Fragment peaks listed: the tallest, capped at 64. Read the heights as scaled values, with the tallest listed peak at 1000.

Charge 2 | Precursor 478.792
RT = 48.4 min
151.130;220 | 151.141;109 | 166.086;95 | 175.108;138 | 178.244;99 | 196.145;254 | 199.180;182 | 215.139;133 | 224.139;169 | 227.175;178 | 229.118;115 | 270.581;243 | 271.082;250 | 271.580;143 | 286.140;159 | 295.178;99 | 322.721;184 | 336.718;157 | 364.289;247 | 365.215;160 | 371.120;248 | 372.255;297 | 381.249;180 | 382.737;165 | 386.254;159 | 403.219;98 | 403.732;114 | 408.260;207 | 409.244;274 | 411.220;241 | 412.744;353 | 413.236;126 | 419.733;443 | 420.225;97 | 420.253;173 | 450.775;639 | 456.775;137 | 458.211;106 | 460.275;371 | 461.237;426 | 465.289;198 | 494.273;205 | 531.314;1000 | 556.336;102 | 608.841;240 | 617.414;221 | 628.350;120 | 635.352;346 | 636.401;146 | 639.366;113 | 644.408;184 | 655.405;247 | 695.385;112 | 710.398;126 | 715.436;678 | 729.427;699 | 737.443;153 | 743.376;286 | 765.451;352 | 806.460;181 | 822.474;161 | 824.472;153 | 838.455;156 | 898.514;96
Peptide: QLALKVEGV
P(correct): 0.99
Backbone bonds with an ion: 5 of 8
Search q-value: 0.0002
Neutral mass: 955.569 Da
Order not shown by the fragments: Q1-L2, A3-L4, V6-E7
Marked peaks: y(2) (175.11), y(4) (403.22), y(5) (531.31), y(7) (715.44), b(8)++ (420.25), y(3)-H2O (286.14), b(2)-H2O (224.14), b(3)-H2O (295.18), b(4)-H2O (408.26), b(4)-NH3 (409.24), b(7)-NH3 (765.45), b(7)-H2O++ (382.74), b(8)-NH3 (822.47)

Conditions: In terms of species, the sample is from Homo sapiens. No protease was used to prepare these peptides. Fragmentation used: CID.